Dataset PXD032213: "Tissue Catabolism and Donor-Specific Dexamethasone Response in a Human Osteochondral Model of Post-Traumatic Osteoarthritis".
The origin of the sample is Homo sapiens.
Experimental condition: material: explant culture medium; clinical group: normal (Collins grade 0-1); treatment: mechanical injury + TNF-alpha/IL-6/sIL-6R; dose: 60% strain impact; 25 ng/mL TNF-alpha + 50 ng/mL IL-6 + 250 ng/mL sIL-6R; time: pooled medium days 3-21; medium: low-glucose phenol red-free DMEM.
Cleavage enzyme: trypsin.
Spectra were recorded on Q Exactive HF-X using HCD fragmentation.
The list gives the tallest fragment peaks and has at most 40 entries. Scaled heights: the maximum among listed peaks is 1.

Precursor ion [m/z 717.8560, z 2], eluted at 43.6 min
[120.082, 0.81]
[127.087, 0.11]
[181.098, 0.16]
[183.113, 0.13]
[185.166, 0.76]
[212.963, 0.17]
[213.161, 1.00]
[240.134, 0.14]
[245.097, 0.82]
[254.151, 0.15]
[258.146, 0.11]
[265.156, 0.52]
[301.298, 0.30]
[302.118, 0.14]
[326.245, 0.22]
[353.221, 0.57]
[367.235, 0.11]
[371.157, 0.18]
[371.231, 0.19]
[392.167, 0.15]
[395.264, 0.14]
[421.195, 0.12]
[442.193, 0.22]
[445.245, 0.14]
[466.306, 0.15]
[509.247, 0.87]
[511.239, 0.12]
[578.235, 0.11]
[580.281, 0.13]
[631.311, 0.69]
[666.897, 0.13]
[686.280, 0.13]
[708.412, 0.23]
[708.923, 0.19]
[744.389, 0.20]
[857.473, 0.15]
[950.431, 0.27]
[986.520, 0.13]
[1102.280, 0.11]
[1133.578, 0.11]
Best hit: GPM(ox)FELLPGESNK, 90%
Chemical formula: C63H99N15O21S; Theoretical neutral mass: 1433.6861 Da; Mass error: +7.9 ppm; Intensity explained: 25%; Bond coverage: 5 of 12; Protein match: Serglycin (SRGN, P10124); Residues: 54-66; Taxon: Homo sapiens; Neutral mass: 1433.697 Da
Peaks accounted for: y(6) = 631.311, y(7) = 744.389, y(8) = 857.473, y(9) = 986.520, y(10) = 1133.578, b(3) = 302.118, b(5) = 578.235, a(2) = 127.087, PGES internal = 371.157, PM(ox)F internal = 392.167, Imm-F = 120.082